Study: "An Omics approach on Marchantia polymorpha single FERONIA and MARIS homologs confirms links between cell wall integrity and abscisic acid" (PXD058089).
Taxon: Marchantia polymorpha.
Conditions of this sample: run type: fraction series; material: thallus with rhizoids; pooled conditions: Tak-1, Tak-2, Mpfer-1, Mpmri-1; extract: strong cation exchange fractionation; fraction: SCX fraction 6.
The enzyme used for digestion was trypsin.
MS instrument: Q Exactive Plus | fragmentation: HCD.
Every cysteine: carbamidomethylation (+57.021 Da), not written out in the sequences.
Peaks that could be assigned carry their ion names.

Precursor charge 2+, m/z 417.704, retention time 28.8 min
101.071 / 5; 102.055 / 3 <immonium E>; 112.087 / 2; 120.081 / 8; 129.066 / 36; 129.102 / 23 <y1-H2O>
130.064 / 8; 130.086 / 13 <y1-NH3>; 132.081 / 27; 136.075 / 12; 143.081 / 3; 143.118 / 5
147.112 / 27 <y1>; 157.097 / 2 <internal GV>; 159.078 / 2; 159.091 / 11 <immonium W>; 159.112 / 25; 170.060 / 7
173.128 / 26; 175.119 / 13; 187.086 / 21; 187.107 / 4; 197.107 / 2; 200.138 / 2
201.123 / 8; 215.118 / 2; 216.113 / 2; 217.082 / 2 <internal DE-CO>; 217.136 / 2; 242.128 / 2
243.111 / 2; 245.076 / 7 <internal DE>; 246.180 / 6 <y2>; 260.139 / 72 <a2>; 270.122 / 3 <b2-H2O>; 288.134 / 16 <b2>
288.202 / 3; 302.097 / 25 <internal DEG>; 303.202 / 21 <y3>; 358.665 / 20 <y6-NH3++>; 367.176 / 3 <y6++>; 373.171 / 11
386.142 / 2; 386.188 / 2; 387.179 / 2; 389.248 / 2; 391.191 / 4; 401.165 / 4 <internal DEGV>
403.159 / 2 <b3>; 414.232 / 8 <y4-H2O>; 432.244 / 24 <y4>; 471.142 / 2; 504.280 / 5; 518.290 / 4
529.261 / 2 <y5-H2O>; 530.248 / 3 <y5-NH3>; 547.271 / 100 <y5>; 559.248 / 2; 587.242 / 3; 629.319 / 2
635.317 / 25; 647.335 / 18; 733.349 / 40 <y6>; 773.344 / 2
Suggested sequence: TWDEGVK (secure)
Formula: C37H55N9O13 | Calculated monoisotopic mass: 833.3919 Da | Share of listed intensity explained: 58% | Observed mass: 833.393 Da